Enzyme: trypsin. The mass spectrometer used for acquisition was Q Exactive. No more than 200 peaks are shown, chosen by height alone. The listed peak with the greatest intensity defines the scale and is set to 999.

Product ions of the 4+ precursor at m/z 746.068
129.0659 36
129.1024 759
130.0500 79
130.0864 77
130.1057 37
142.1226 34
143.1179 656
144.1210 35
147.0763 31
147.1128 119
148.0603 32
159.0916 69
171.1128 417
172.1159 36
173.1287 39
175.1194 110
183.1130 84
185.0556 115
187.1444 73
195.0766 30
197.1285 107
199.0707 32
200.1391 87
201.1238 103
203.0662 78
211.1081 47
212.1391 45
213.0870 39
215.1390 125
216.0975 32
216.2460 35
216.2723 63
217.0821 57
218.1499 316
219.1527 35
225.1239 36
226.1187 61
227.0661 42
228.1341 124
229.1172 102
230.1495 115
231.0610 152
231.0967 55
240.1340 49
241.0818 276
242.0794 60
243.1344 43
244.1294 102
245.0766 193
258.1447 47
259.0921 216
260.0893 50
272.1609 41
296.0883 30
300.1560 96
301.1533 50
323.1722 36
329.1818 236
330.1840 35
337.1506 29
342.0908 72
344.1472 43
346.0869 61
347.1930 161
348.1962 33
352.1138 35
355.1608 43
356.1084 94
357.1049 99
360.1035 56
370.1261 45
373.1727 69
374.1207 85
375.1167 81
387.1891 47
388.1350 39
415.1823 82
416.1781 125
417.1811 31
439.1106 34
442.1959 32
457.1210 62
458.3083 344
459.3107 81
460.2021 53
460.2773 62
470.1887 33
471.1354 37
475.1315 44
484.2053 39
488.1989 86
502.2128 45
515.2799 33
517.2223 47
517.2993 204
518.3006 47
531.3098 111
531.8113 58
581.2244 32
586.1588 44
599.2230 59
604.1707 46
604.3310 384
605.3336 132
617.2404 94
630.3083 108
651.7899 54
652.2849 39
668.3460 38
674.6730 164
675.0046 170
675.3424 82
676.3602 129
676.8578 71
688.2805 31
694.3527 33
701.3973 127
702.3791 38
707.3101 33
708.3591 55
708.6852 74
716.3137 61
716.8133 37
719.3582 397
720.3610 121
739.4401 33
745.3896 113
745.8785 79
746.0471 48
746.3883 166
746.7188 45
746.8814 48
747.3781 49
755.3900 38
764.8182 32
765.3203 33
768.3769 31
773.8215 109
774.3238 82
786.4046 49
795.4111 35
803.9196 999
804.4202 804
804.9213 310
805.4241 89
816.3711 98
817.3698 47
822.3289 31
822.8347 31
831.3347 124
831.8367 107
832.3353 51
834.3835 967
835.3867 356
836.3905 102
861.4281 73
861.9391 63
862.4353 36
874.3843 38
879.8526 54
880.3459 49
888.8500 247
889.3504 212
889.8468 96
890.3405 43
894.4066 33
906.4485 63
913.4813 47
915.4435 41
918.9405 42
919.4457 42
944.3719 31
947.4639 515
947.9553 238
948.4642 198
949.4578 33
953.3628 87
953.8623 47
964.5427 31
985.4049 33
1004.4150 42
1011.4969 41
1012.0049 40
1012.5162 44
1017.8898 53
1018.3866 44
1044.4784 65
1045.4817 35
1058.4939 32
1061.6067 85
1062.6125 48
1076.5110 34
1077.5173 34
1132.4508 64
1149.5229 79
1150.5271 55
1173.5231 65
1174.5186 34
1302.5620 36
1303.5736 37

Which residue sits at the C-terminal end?
Lysine, i.e. K.

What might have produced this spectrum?
- AVEDKKDEEEEEDDDEEIDDSGLEAK, high, 99%

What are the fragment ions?
147.11 y1 +K, 218.15 y2 +A, 347.19 y3 +E, 460.28 y4 +L, 517.30 y5 +G, 604.33 y6 +S, 719.36 y7 +D, 834.38 y8 +D, 947.46 y9 +I, 1076.51 y10 +E, 171.11 b2 +AV, 300.16 b3 +E, 415.18 b4 +D, 786.40 b7 +KKD, 915.44 b8 +E, 1044.48 b9 +E, 1173.52 b10 +E, 1302.56 b11 +E, 651.79 b11²⁺, 716.31 b12²⁺ +E, 773.82 b13²⁺ +D, 831.33 b14²⁺ +D, 888.85 b15²⁺ +D, 953.36 b16²⁺ +E, 1017.89 b17²⁺ +E, 822.33 b21³⁺, 129.10 y1-H2O, 130.09 y1-NH3, 200.14 y2-H2O, 201.12 y2-NH3, 329.18 y3-H2O, 816.37 y8-H2O, 1058.49 y10-H2O, 707.31 b12-H2O²⁺, 764.82 b13-H2O²⁺, 765.32 b13-NH3²⁺, 879.85 b15-H2O²⁺, 944.37 b16-H2O²⁺, 143.12 a2, 272.16 a3, 387.19 a4, 185.06 DS-H2O internal, 203.07 DS internal, 211.11 VE-H2O internal, 217.08 ED-CO internal, 225.12 EI-H2O internal, 227.07 ED-H2O internal, 229.12 VE internal, 231.06 DD internal, 231.10 EE-CO internal, 240.13 SGL-H2O internal, 241.08 EE-H2O internal, 242.08 DSG-H2O internal, 243.13 EI internal, 244.13 DK internal, 245.08 ED internal, 258.14 SGL internal, 259.09 EE internal, 260.09 DSG internal, 342.09 EDD-H2O internal, 344.15 VED internal, 346.09 DDD internal, 355.16 EDK-H2O internal, 356.11 DEE-H2O internal, 360.10 EDD internal, 370.13 EEE-H2O internal, 373.17 EDK internal, 374.12 DEE internal, 375.12 DDSG internal, 388.14 EEE internal, 475.13 EDDD internal, 502.21 KDEE internal, 130.11 y1-H2O iso1, 144.12 a2 iso1, 172.12 b2 iso1, 219.15 y2 iso1, 330.18 y3-H2O iso1, 348.20 y3 iso1, 518.30 y5 iso1, 605.33 y6 iso1, 716.81 b12²⁺ iso1, 720.36 y7 iso1, 774.32 b13²⁺ iso1, 817.37 y8-H2O iso1, 831.84 b14²⁺ iso1, 832.34 b14²⁺ iso2, 835.39 y8 iso1, 836.39 y8 iso2, 889.35 b15²⁺ iso1, 889.85 b15²⁺ iso2, 890.34 b15²⁺ iso3, 948.46 y9 iso1, 953.86 b16²⁺ iso1, 1018.39 b17²⁺ iso1, 1045.48 b9 iso1, 1077.52 y10 iso1, 1174.52 b10 iso1, 1303.57 b11 iso1
Likely also present: ITKGDDPSAPGAGRPDQDIGLR (3+), giving 175.12 y1, 215.14 b2, 458.31 y4, 515.28 b5, 630.31 b6, 701.40 y6